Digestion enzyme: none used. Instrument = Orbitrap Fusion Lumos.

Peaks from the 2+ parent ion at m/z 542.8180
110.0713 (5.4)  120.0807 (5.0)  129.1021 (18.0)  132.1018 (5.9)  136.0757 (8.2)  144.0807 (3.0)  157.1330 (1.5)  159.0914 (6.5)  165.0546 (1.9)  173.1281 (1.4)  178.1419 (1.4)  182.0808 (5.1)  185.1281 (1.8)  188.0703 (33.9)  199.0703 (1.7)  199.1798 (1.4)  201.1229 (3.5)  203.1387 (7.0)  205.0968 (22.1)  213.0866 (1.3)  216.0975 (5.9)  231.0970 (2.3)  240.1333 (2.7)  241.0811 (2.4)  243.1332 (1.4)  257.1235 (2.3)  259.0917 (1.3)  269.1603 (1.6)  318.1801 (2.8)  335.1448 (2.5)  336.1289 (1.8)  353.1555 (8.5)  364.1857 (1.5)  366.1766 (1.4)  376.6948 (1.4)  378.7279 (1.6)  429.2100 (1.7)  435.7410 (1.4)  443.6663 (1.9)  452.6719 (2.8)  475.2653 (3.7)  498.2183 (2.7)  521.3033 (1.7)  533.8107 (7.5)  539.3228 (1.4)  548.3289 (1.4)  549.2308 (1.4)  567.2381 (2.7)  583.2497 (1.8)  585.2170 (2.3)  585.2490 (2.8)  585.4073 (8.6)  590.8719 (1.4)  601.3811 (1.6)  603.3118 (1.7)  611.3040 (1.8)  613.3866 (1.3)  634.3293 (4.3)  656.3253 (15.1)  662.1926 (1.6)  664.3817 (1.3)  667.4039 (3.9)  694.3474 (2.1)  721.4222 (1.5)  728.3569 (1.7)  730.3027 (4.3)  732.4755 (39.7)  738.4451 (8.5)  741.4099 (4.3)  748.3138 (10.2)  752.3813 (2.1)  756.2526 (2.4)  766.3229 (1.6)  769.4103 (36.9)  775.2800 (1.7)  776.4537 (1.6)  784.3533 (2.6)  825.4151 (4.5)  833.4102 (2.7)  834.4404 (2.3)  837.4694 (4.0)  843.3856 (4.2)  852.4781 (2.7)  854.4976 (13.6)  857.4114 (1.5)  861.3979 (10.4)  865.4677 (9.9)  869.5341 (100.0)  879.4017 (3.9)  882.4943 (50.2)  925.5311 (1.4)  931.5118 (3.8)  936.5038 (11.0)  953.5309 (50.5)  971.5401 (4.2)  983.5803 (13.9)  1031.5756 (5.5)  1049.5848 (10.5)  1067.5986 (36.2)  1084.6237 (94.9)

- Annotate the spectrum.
  132.1018: y1 +L | 203.1387: y2 +A | 585.4073: y5 +RIL | 732.4755: y6 +F | 869.5341: y7 +H | 983.5803: y8 +N | 216.0975: b2 +TN | 353.1555: b3 +H | 656.3253: b5 +FR | 769.4103: b6 +I | 882.4943: b7 +L | 953.5309: b8 +A | 185.1281: y2-H2O | 199.0703: b2-NH3 | 335.1448: b3-H2O | 336.1289: b3-NH3 | 752.3813: b6-NH3 | 376.6948: b6-NH3++ | 865.4677: b7-NH3 | 936.5038: b8-NH3 | 741.4099: a6 | 854.4976: a7 | 925.5311: a8 | 533.8107: prec-H2O++ | 1084.6237: prec | 110.0713: imm H | 120.0807: imm F

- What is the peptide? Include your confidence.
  {"TNHFRILAL": 0.99}

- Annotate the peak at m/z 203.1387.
  Ion: y2. m/z: 203.1387. Corresponds to the last 2 residues (AL), charge 1+.

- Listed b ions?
  b2, b3, b5, b6, b7 and b8.